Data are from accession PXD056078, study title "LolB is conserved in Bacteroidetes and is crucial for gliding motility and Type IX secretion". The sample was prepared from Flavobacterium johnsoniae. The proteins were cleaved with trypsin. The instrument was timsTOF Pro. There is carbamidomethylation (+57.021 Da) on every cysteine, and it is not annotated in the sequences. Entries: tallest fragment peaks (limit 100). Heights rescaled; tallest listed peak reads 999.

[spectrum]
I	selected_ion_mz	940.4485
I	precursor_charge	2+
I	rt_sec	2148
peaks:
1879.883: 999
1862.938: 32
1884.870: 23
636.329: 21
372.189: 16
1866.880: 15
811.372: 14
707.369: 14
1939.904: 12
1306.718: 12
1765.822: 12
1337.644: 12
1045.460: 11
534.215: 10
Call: NKEYFEYAGAAGGFIDK (90%)
Calculated mass: 1878.8788 Da; Error: +1.9 ppm; Bonds covered: 6 of 16; Taxon: Flavobacterium johnsoniae; Precursor neutral mass: 1878.882 Da; Residues the ladder does not order: K2-E3, Y4-E6, Y7-A8, G9-A10, G12-K17
Assigned peaks: y6 (636.329), y7 (707.369), y16 (1765.822), b3 (372.189), b6 (811.372), b8 (1045.460), precursor (1879.883)